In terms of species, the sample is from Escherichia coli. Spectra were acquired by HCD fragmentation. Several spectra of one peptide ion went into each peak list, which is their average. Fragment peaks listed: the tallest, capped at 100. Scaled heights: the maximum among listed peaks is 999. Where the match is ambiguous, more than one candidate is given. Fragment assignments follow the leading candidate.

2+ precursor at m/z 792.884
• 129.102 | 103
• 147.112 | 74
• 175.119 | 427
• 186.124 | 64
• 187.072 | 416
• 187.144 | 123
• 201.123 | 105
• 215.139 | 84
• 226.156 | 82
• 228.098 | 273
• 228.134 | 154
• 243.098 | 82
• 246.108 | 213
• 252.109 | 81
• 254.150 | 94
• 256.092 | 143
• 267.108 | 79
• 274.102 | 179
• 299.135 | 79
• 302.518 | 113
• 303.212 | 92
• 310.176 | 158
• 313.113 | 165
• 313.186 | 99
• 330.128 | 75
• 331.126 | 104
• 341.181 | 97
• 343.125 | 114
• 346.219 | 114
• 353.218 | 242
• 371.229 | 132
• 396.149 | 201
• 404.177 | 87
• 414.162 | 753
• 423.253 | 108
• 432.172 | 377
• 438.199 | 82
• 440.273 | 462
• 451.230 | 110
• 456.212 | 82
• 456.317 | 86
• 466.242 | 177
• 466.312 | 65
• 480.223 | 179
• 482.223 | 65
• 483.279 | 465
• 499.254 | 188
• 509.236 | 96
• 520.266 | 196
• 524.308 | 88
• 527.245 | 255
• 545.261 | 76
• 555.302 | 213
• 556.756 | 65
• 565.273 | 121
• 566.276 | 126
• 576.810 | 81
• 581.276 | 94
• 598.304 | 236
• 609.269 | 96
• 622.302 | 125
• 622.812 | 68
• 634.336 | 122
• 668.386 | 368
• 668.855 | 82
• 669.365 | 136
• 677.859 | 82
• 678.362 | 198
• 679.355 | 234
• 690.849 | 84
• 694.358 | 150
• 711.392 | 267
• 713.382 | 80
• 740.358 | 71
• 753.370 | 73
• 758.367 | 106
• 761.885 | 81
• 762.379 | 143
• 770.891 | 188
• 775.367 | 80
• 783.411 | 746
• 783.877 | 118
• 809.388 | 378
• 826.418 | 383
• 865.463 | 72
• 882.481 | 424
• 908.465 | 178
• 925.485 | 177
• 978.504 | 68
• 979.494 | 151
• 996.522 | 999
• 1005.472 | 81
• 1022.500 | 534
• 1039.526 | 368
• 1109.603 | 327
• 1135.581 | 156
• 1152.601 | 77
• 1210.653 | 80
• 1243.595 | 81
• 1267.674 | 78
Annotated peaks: 175.119 -> y1, 228.098 -> int. SGT-18, 246.108 -> int. SGT, 303.212 -> y2, 423.253 -> y3-17, 440.273 -> y3, 555.302 -> y4, 634.336 -> y11^2, 668.386 -> y5, 668.855 -> y12-18^2, 677.859 -> y12^2, 713.382 -> y13^2, 783.411 -> y6, 783.877 -> precursor-18^2, 865.463 -> y7-17, 882.481 -> y7, 978.504 -> y8-18, 979.494 -> y8-17, 996.522 -> y8, 1109.603 -> y9, 1210.653 -> y10, 1267.674 -> y11
Best hit: D[+43.9898]ASGTINVDIDHKR
How sure: 99%
Modifications: carboxylation on D1 | Intensity explained: 31% | Bonds covered: 13 of 13 | Source protein: Protein YgiW (ygiW, P0ADU5) | Position in protein: 80-93